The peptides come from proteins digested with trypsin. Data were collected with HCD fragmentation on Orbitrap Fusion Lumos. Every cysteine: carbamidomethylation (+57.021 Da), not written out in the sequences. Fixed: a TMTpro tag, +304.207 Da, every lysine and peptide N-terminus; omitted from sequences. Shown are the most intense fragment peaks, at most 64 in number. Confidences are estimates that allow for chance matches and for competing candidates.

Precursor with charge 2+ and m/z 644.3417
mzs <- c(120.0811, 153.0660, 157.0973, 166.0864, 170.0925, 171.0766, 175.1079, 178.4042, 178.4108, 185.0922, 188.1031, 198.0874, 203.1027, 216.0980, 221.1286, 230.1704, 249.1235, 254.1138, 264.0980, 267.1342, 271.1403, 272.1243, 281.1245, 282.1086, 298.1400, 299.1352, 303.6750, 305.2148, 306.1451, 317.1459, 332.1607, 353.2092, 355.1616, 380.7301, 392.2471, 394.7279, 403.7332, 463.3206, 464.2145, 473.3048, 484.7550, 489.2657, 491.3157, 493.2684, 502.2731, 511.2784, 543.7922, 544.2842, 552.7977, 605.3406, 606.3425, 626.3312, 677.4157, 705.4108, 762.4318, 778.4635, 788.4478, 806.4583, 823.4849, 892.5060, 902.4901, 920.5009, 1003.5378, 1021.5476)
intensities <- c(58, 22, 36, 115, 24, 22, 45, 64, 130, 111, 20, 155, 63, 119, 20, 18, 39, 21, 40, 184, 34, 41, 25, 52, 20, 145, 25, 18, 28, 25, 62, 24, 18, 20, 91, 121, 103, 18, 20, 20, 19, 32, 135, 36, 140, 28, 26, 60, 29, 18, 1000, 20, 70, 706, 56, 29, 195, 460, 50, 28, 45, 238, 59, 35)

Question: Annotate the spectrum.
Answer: 120.08 [imm(F)] | 166.09 [y(1)] | 175.11 [internal-TT-CO] | 185.09 [internal-TT-H2O] | 188.10 [internal-TN-CO] | 198.09 [internal-TN-H2O] | 203.10 [internal-TT] | 216.10 [internal-TN] | 249.12 [y(2)-H2O] | 267.13 [y(2)] | 299.14 [internal-TNT-H2O] | 305.21 [cleaved tag] | 317.15 [internal-TNT] | 392.25 [b(1)] | 463.32 [a(2)] | 464.21 [y(4)-H2O] | 473.30 [b(2)-H2O] | 491.32 [b(2)] | 606.34 [b(3)] | 677.42 [a(4)] | 705.41 [b(4)] | 778.46 [a(5)] | 788.45 [b(5)-H2O] | 806.46 [b(5)] | 892.51 [a(6)] | 902.49 [b(6)-H2O] | 920.50 [b(6)] | 1003.54 [b(7)-H2O] | 1021.55 [b(7)]

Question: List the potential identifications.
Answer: SVDVTNTTF (secure)

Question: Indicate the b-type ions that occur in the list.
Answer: b1, b2, b3, b4, b5, b6 and b7.

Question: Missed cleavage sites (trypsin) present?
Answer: None were missed.

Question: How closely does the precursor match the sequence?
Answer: With a calculated m/z of 644.3412, the error comes to +0.7 ppm.